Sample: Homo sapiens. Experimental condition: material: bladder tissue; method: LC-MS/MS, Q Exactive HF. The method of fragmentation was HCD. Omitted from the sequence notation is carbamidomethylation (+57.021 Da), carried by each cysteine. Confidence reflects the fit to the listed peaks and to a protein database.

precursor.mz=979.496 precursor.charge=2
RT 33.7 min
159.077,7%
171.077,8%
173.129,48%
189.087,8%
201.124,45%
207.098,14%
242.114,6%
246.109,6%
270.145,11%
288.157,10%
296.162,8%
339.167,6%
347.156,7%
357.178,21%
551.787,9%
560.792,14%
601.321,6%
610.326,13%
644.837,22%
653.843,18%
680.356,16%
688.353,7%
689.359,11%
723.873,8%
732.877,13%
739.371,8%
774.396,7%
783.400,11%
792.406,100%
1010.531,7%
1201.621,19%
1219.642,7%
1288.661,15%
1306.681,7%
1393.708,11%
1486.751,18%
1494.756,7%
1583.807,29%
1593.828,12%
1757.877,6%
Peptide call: TVSSPPTSPRPGSAATVSAST
Reliability: 99%
Other candidates: none
Modifications: none
Molecular formula: C81H136N24O32
Monoisotopic mass: 1956.9752 Da
Bonds covered: 11 of 20
From protein: Signal recognition particle subunit SRP72 (SRP72, O76094)
Protein positions: 618-638
Organism: Homo sapiens
Stretches of unproven order: T1-V2, P6-T7, P9-R10, P11-A15, S18-A19, S20-T21
Ions assigned:
m/z 159.077: internal SA
m/z 173.129: a2
m/z 189.087: y2-H2O
m/z 201.124: b2
m/z 207.098: y2
m/z 242.114: internal PGS
m/z 246.109: internal SAS
m/z 270.145: b3-H2O
m/z 288.157: b3
m/z 296.162: internal PPT
m/z 347.156: y4-H2O
m/z 357.178: b4-H2O
m/z 601.321: y13 2+
m/z 644.837: y14 2+
m/z 688.353: b15-H2O 2+
m/z 739.371: b8-H2O
m/z 783.400: y17-H2O 2+
m/z 792.406: y17 2+
m/z 1010.531: b10
m/z 1201.621: y13
m/z 1288.661: y14
m/z 1393.708: b15
m/z 1486.751: y16
m/z 1494.756: b16
m/z 1583.807: y17
m/z 1593.828: b17
m/z 1757.877: y19